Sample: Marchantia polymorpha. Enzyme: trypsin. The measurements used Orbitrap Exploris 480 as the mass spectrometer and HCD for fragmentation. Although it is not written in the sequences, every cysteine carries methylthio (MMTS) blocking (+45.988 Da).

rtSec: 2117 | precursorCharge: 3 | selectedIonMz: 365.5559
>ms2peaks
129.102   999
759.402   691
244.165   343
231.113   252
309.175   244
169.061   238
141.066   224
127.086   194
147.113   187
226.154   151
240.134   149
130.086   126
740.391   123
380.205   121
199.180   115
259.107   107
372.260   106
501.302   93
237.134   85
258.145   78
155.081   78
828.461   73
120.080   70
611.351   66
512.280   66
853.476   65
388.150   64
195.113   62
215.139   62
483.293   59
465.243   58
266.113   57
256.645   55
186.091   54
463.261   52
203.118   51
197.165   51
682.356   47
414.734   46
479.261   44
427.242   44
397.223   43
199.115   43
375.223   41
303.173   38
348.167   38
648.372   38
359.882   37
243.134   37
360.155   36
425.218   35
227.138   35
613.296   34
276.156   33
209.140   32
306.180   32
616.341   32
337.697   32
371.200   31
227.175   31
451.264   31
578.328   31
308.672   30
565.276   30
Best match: KLLEVHVEK
ID confidence: 90%
Competing matches: none
Monoisotopic mass: 1093.6495 Da
Bonds covered: 7 of 8
Protein's organism: Marchantia polymorpha
Neutral mass: 1093.646 Da
Annotated peaks: 129.102 is y1-18, 130.086 is y1-17, 147.113 is y1, 256.645 is y4^2+, 258.145 is y2-18, 276.156 is y2, 306.180 is y5^2+, 359.882 is prec-17^3+, 375.223 is y3, 427.242 is y7^2+, 512.280 is y4, 611.351 is y5, 740.391 is y6, 853.476 is y7